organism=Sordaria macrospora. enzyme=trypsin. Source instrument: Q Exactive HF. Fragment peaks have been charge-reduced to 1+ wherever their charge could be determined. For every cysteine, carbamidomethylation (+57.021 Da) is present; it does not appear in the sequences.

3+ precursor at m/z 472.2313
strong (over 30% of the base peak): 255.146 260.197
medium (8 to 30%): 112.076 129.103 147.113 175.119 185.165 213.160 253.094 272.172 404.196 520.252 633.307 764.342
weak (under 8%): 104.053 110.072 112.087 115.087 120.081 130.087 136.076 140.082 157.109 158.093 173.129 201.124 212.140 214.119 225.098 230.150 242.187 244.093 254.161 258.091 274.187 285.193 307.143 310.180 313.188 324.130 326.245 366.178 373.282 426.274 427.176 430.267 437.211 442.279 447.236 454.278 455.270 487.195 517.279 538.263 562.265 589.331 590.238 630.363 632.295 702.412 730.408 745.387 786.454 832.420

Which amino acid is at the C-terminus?
K, that is, lysine.

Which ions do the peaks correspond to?
- y1 +K, 147.11
- y2 +Y, 310.18
- y3 +H, 447.24
- y4 +D, 562.27
- y6 +MA, 764.34
- b2 +DH, 253.09
- b3 +L, 366.18
- b4 +A, 437.21
- b5 +T, 538.26
- y1-18, 129.10
- y1-17, 130.09
- b5-18, 520.25
- a2, 225.10
- int(ADH), 324.13
- int(ADHY), 487.20
- immonium M, 104.05
- immonium H, 110.07
- immonium Y, 136.08

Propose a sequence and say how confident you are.
  DHLATIMADHYK (firm, 99%)

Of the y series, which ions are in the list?
y1, y2, y3, y4 and y6.

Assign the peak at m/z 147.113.
Ion: y1. m/z: 147.113. Corresponds to the last residue (K), charge 1+.

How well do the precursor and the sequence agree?
The m/z calculates to 472.2310, so the error is +0.7 ppm.